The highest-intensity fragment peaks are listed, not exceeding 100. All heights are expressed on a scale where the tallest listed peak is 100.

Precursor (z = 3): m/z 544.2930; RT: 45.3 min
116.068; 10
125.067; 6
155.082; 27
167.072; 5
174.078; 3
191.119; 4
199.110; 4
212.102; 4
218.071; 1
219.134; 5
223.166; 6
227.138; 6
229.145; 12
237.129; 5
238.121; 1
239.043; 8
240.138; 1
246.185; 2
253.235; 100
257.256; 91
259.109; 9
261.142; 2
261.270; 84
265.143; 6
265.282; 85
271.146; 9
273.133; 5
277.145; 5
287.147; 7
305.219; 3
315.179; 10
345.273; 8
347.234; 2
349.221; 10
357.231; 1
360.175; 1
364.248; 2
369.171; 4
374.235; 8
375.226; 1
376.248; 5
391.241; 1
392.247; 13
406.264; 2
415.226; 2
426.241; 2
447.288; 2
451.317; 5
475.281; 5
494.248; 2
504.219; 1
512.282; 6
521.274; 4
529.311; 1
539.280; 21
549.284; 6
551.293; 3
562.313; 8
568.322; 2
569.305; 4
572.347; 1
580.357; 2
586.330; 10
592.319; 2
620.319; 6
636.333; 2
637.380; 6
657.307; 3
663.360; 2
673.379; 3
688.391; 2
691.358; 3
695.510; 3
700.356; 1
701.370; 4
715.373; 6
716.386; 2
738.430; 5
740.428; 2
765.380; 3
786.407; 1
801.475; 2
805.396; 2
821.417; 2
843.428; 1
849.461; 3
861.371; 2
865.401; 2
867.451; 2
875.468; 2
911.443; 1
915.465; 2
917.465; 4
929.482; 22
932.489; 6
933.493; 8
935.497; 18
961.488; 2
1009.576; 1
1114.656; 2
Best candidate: [TMTpro]-SM[Oxidation]PEQTGEK[TMTpro] (prob. 0.90)
Chemical formula: C56[13C]14H117N13[15N]4O24S; Calculated monoisotopic mass: 1629.8529 Da; Mass error: +2.6 ppm; Cleavages seen: 8 of 8; Measured neutral mass: 1629.857 Da
Peak assignments:
a_1: 364.25
b_1: 392.25
y_1: 451.32
b_2-CH4SO: 475.28
b_2-H2O: 521.27
b_2: 539.28
y_2: 580.36
y_8^2: 620.32
b_3: 636.33
y_3: 637.38
y_4: 738.43
b_4: 765.38
y_5-NH3: 849.46

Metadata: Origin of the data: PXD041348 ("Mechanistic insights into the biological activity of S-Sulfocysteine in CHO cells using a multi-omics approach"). The sample was prepared from Cricetulus griseus. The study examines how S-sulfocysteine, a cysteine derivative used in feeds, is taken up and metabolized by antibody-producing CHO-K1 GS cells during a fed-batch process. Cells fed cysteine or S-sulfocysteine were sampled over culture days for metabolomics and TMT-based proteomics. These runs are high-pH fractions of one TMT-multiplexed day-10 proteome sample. The sample: run type: fraction series; strain: CHO-K1 GS; material: cells; extract: tryptic peptides, high pH reversed-phase fraction; fraction: fraction 1. The digesting enzyme was trypsin. Instrument | timsTOF Pro.